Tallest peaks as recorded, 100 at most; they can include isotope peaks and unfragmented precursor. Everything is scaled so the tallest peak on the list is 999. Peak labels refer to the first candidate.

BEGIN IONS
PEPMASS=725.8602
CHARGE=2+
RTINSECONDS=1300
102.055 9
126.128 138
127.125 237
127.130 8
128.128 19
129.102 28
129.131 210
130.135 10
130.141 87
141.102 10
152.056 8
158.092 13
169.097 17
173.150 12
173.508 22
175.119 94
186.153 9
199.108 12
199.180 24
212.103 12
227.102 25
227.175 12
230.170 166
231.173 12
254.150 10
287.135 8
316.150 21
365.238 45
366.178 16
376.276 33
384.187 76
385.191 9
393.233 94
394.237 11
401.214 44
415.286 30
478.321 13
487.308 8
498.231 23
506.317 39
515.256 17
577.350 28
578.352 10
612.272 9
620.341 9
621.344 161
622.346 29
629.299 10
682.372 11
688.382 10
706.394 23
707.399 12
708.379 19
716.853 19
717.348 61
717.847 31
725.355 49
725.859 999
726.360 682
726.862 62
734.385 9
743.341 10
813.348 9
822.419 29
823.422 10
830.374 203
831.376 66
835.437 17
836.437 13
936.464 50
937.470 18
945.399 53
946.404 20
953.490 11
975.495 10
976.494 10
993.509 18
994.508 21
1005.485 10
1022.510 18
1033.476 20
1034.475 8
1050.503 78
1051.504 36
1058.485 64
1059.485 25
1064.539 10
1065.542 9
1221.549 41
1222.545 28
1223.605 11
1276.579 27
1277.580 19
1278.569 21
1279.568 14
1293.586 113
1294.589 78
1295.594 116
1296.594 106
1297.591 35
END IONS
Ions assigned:
ion	m/z
y1	175.119
y3	401.214
y4	515.256
y5	629.299
y6	743.341
y7	830.374
y8	945.399
y9	1058.485
b1	393.233
b2	506.317
b3	621.344
b4	708.379
b5	822.419
b6	936.464
b7	1050.503
y1-NH3	158.092
y2-NH3	287.135
y3-NH3	384.187
y4-NH3	498.231
y5-NH3	612.272
y7-NH3	813.348
b7-NH3	1033.476
a1	365.238
a2	478.321
a7	1022.510
prec-H2O++	716.853
prec-NH3++	717.348
prec++	725.859
internal-PE-CO	199.108
internal-NP	212.103
internal-PE	227.102
internal-IDS	316.150
E immonium	102.055
cleaved tag	230.170
reporter ion	126.128
reporter ion	127.125
reporter ion	127.130
reporter ion	128.128
reporter ion	129.131
reporter ion	130.135
reporter ion	130.141
cleaved tag 13C	231.173
y3-NH3 13C	385.191
b1 13C	394.237
b3 13C	622.346
prec-NH3++ 13C	717.847
prec++ 13C	726.360
prec++ 13C2	726.862
b5 13C	823.422
y7 13C	831.376
b6 13C	937.470
y8 13C	946.404
b7-NH3 13C	1034.475
b7 13C	1051.504
y9 13C	1059.485
Candidate peptides:
1) [TMT6plex]-YIDSNNNPER (prob. 0.99)
Modifications: a TMT 6/10/11-plex tag on the N-terminus
Formula: C58[13C]4H96N17[15N]O22
Monoisotopic mass: 1449.7051 Da
Backbone bonds with an ion: 8 of 9
Protein match: Clathrin heavy chain 1 (CLTC, Q00610)
Taxon: Homo sapiens
Neutral mass: 1449.706 Da
Termini: one end was not made by the enzyme
Stretches of unproven order: P8-E9

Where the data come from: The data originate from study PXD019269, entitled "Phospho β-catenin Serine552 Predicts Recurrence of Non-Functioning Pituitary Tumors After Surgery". The sample analysed here came from Homo sapiens. Recorded for this sample: material: pituitary tumour tissue; clinical group: non-functioning pituitary tumour; extract: TiO2 phosphopeptide enrichment; tmt channels: non-invasive/non-recurrent (126), invasive (127, 129), recurrent (130); fraction: bRPLC fraction 11. Proteins were cut into peptides with trypsin. The measurements used LTQ Orbitrap as the mass spectrometer and HCD for fragmentation.